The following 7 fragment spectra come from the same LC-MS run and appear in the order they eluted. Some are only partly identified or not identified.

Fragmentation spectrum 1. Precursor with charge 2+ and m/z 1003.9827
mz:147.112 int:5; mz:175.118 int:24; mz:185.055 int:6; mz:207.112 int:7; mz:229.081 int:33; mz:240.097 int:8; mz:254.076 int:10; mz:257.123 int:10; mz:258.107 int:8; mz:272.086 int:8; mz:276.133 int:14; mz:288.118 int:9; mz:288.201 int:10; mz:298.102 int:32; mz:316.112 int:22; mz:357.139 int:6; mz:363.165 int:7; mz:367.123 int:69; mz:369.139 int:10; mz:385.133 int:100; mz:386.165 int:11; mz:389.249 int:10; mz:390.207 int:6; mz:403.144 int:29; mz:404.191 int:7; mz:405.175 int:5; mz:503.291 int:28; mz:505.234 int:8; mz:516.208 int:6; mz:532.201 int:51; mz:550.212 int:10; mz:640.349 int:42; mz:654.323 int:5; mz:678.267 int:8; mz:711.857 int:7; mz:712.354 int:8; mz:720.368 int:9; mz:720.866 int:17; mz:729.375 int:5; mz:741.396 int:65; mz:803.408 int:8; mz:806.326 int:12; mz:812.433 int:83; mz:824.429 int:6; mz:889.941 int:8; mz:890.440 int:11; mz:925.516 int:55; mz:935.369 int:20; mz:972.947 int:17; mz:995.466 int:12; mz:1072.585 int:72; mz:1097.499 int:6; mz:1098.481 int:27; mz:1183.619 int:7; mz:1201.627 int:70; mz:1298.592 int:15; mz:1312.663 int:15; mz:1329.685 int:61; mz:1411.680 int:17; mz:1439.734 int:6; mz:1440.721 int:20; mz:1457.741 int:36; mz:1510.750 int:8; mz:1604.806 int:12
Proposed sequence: [+42.0106]-ADSSFQQEFLATHNTLR
Match probability: 0.99
Not ruled out: none in contention
Elemental formula: C87H131N25O30
Error: +0.7 ppm
Bond coverage: 15 of 16
Peak identities: 385.13 = b4-H2O | 812.43 = y7 | 1072.59 = y9 | 1201.63 = y10 | 741.40 = y6 | 1329.69 = y11 | 925.52 = y8 | 532.20 = b5-H2O | 640.35 = y5 | 1457.74 = y12 | 229.08 = b2 | 298.10 = b3-H2O | 403.14 = b4 | 503.29 = y4 | 175.12 = y1 | 316.11 = b3 | 935.37 = b8 | 1440.72 = y12-NH3 | 720.87 = y12-NH3^2 | 1312.66 = y11-NH3 | 276.13 = internal FQ | 806.33 = b7 | 1604.81 = y13 | 995.47 = precursor-NH3^2 | 890.44 = y15^2 M+1 | 386.17 = internal QQE | 550.21 = b5 | 288.20 = y2 | 389.25 = y3 | 257.12 = internal QQ | 720.37 = y12-H2O^2 | 288.12 = a3 | 258.11 = internal QE | 678.27 = b6 | 889.94 = y15^2 | 240.10 = internal QE-H2O | 1183.62 = y10-H2O | 363.17 = internal SFQ | 404.19 = internal FQQ | 1439.73 = y12-H2O | 729.38 = y12^2 | 405.18 = internal QEF

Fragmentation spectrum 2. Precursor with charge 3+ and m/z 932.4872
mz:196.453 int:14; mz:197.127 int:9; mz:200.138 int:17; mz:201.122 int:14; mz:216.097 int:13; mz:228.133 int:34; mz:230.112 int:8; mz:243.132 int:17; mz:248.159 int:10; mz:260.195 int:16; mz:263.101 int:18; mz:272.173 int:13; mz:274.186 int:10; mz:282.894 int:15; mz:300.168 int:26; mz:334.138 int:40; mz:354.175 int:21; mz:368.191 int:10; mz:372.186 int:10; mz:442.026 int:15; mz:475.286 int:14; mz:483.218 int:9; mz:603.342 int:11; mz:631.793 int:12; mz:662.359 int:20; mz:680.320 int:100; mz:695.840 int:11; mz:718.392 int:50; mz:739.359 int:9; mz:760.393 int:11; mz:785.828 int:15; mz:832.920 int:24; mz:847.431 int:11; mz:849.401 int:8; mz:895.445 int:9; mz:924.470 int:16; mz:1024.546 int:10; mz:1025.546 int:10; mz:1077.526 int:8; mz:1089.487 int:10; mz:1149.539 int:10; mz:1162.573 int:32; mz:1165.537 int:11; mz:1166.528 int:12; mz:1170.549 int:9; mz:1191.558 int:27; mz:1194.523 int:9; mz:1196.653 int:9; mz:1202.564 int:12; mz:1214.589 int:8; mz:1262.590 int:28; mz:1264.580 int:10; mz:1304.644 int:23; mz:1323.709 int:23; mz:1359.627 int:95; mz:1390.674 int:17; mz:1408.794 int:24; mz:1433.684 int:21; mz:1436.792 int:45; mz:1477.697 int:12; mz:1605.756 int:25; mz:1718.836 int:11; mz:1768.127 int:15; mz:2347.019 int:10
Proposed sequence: LWITTRPAAANQIPPGC[+57.0215]VDMVTEVR
Match probability: 0.45
Not ruled out: IWITTRPAAANQIPPGC[+57.0215]VDMVTEVR, 0.45
Peak identities (best match): 680.32 = y12^2 | 1359.63 = y12 | 1436.79 = b13 | 1262.59 = y11 | 300.17 = b2 | 1408.79 = a13 | 1323.71 = b12 | 662.36 = b12^2 | 924.47 = b17^2 | 272.17 = a2 | 631.79 = y11^2 | 603.34 = y5 | 1165.54 = y10 | 274.19 = y2 | 849.40 = y7

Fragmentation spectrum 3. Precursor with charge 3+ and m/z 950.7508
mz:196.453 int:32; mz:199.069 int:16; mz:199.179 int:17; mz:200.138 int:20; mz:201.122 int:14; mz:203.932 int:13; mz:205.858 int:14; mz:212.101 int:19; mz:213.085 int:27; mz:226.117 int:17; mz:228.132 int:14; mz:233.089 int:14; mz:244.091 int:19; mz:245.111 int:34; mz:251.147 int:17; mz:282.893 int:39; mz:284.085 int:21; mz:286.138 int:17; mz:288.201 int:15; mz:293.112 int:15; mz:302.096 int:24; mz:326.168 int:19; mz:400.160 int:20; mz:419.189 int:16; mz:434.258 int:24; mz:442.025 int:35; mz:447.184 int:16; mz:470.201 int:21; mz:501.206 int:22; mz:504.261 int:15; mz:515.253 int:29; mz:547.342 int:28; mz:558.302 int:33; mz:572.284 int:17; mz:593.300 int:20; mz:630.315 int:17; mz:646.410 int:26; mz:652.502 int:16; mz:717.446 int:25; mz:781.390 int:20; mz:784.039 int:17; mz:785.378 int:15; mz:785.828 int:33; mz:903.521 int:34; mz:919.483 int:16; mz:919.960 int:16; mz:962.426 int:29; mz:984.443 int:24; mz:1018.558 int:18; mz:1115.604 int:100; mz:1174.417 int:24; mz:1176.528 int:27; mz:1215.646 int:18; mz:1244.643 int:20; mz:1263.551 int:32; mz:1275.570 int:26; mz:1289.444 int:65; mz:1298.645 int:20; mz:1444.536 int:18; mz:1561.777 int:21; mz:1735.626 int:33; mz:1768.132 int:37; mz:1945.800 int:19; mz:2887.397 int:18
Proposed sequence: DGEGGEEDTHFDPGYEPDWAVISTVK
Match probability: 0.90
Not ruled out: none in contention
Elemental formula: C125H176N30O47
Error: +0.1 ppm
Bond coverage: 11 of 25
Peak identities: 1115.60 = y10 | 1289.44 = b12 | 903.52 = y8 | 1735.63 = b16 | 558.30 = y10^2 | 547.34 = y5 | 646.41 = y6 | 717.45 = y7 | 1174.42 = b11 | 302.10 = b3 | 434.26 = y4 | 501.21 = internal DTHF | 470.20 = internal PDWA | 1561.78 = y14 | 284.09 = b3-H2O | 1244.64 = y11 | 781.39 = y14^2 | 400.16 = internal HFD | 244.09 = internal GEG | 1018.56 = y9 | 447.18 = internal PGYE

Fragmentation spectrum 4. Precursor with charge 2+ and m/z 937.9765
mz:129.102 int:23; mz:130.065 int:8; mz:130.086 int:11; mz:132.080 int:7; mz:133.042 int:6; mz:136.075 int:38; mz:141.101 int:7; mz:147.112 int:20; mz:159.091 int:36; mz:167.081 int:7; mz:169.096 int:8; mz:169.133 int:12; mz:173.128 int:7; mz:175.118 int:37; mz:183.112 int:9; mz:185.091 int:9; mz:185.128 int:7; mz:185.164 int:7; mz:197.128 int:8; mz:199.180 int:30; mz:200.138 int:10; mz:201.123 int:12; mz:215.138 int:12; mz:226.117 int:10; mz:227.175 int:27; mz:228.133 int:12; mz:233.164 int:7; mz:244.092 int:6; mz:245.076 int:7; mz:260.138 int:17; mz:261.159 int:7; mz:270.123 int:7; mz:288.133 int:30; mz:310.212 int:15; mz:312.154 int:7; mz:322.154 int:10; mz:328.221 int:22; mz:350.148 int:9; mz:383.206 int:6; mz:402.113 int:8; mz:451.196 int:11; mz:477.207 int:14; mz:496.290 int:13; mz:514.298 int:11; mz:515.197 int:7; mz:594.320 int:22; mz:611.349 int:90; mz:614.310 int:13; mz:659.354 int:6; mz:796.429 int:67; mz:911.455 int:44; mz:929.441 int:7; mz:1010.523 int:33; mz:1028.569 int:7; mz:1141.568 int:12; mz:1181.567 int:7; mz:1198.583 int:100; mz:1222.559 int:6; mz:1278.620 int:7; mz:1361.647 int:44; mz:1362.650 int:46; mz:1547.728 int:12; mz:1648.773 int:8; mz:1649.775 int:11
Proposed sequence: LLTWYGMVDGQPPLER
Match probability: 0.99
Not ruled out: none in contention
Elemental formula: C86H131N21O24S
Error: -0.6 ppm
Bond coverage: 11 of 15
Peak identities: 1198.58 = y11 | 611.35 = y5 | 796.43 = y7 | 1362.65 = b12 M+1 | 1361.65 = b12 | 911.46 = y8 | 136.08 = imm Y | 175.12 = y1 | 159.09 = imm W | 1010.52 = y9 | 199.18 = a2 | 288.13 = internal TW | 227.18 = b2 | 328.22 = b3 | 594.32 = y5-NH3 | 260.14 = internal TW-CO | 310.21 = b3-H2O | 496.29 = b4-H2O | 1141.57 = y10 | 215.14 = internal LT | 1547.73 = y13 | 451.20 = internal TWY | 514.30 = b4 | 1649.78 = y14 M+1 | 226.12 = internal QP | 322.15 = internal WY-CO | 350.15 = internal WY | 1648.77 = y14 | 197.13 = internal LT-H2O | 270.12 = internal TW-H2O | 1181.57 = y11-NH3 | 659.35 = b5-H2O

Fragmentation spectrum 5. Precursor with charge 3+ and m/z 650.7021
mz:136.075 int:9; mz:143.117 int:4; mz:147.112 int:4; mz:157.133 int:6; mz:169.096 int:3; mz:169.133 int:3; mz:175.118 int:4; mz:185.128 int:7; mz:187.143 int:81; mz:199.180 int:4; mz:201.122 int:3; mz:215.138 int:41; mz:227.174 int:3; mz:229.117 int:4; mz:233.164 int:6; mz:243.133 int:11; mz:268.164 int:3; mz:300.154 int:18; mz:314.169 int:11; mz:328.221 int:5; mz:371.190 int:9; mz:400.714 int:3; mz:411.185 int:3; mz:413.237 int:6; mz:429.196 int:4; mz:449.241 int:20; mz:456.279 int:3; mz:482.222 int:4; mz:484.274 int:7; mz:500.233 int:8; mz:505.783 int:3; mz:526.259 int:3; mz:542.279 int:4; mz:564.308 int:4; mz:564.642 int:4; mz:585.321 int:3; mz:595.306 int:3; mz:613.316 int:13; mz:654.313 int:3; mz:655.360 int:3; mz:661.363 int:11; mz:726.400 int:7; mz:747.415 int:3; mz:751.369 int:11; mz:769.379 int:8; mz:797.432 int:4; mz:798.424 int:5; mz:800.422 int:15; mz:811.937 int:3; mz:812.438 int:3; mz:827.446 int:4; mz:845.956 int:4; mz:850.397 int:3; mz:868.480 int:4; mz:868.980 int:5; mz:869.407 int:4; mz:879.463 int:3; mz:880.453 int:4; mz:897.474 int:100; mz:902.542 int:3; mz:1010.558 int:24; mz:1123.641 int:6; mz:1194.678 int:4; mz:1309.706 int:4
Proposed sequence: TLLEALDAILPPSRPTDK
Match probability: 0.90
Not ruled out: none in contention
Elemental formula: C87H148N22O28
Error: +0.6 ppm
Bond coverage: 10 of 17
Peak identities: 897.47 = y8 | 187.14 = a2 | 215.14 = b2 | 1010.56 = y9 | 449.24 = y8^2 | 300.15 = internal ALD | 800.42 = y7 | 243.13 = internal LE | 314.17 = internal LEA | 371.19 = internal ALDA | 185.13 = internal AL | 413.24 = internal LDAI | 1123.64 = y10 | 157.13 = internal AL-CO | 328.22 = b3 | 868.98 = y16^2 M+1 | 880.45 = y8-NH3 | 827.45 = b8 | 868.48 = y16^2 | 1194.68 = y11 | 429.20 = internal EALD | 147.11 = y1 | 1309.71 = y12 | 199.18 = internal LL-CO | 229.12 = internal LD | 879.46 = y8-H2O | 812.44 = y15^2 M+1 | 400.71 = y7^2 | 655.36 = y12^2 | 747.42 = y14^2 | 227.17 = internal LL | 811.94 = y15^2 | 201.12 = internal LD-CO | 505.78 = y9^2 | 654.31 = internal PSRPTD

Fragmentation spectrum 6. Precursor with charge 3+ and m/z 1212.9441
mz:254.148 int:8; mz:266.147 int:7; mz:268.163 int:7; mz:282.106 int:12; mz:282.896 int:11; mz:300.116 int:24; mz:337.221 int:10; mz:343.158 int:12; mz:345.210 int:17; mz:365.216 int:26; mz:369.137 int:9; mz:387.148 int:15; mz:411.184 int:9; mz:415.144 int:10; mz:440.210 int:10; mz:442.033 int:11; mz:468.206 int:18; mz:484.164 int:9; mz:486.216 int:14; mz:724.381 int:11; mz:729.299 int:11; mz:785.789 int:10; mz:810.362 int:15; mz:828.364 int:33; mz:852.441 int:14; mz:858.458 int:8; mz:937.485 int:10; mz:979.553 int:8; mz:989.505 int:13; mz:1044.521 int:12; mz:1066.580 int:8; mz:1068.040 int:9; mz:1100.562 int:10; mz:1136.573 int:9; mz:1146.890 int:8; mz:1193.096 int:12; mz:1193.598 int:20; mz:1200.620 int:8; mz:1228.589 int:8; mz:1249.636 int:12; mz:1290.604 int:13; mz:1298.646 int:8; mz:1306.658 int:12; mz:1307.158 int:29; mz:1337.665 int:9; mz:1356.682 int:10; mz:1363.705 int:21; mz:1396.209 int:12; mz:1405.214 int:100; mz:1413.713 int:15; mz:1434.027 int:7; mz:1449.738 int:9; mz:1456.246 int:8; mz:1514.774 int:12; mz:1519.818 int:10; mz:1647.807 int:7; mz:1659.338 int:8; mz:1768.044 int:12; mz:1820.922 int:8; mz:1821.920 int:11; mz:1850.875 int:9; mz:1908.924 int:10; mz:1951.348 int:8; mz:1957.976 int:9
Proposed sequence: GAVDPSDSVPPTDSLLQHWDSTVTTLIQMSITPK
Match probability: 0.90
Not ruled out: none in contention
Elemental formula: C159H254N40O55S
Error: +2.1 ppm
Bond coverage: 9 of 33
Peak identities: 1405.21 = y25^2 | 828.36 = b9 | 300.12 = internal DPS | 345.21 = y3 | 810.36 = b9-H2O | 387.15 = internal PSDS | 486.22 = internal PSDSV | 282.11 = internal DPS-H2O | 343.16 = b4 | 1396.21 = y25-H2O^2 | 729.30 = b8 | 1821.92 = y16 M+1 | 1356.68 = y24^2 | 440.21 = b5 | 415.14 = internal DPSD | 1519.82 = y14 | 1957.98 = y17 | 411.18 = internal PPTD | 1820.92 = y16 | 1647.81 = y30^2

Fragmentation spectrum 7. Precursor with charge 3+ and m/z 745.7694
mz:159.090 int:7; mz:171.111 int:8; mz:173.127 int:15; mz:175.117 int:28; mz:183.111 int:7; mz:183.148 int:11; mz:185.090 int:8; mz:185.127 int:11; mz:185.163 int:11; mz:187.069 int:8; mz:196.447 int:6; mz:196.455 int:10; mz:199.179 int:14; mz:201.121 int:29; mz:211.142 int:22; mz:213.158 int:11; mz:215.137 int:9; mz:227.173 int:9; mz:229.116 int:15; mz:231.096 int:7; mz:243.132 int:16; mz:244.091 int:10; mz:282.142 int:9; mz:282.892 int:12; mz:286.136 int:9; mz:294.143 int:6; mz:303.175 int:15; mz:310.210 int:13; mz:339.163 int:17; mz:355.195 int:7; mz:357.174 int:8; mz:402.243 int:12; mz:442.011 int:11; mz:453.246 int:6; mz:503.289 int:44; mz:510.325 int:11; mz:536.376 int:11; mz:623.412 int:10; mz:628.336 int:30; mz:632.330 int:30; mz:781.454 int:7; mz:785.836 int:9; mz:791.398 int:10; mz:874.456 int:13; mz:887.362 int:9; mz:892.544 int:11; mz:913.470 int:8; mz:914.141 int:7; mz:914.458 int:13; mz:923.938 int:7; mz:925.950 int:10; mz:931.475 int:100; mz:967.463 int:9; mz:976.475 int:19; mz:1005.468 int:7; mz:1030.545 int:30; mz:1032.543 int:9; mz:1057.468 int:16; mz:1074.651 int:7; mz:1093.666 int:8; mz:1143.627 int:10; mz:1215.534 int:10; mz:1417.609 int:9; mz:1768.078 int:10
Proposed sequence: LSPLVLLLDGALVGELETVQR
Match probability: 0.99
Not ruled out: none in contention
Elemental formula: C101H175N25O31
Error: -1.0 ppm
Bond coverage: 12 of 20
Peak identities: 931.48 = y8 | 503.29 = y4 | 632.33 = y5 | 1030.55 = y9 | 201.12 = b2 | 175.12 = y1 | 211.14 = internal PL | 243.13 = internal EL | 173.13 = a2 | 229.12 = internal LD | 303.18 = y2 | 199.18 = internal LL-CO | 874.46 = y7 | 914.46 = y8-NH3 | 310.21 = internal PLV | 402.24 = y3 | 185.16 = internal LV-CO | 536.38 = internal PLVLL | 185.13 = internal AL | 183.15 = internal PL-CO | 510.33 = b5 | 213.16 = internal LV | 1143.63 = y10 | 623.41 = b6 | 244.09 = internal DGA | 227.17 = internal LL | 215.14 = internal EL-CO | 286.14 = internal LDG | 187.07 = internal GE | 185.09 = internal SP | 913.47 = y8-H2O | 357.17 = internal LDGA | 183.11 = b2-H2O | 231.10 = internal ET | 1074.65 = b11-H2O

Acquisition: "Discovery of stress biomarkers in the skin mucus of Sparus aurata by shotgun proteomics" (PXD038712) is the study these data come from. The sample under study is from Sparus aurata. Recorded for this sample: material: skin mucus; treatment: repeated net-handling. The proteins had been digested by trypsin. Instrument of acquisition: Q Exactive.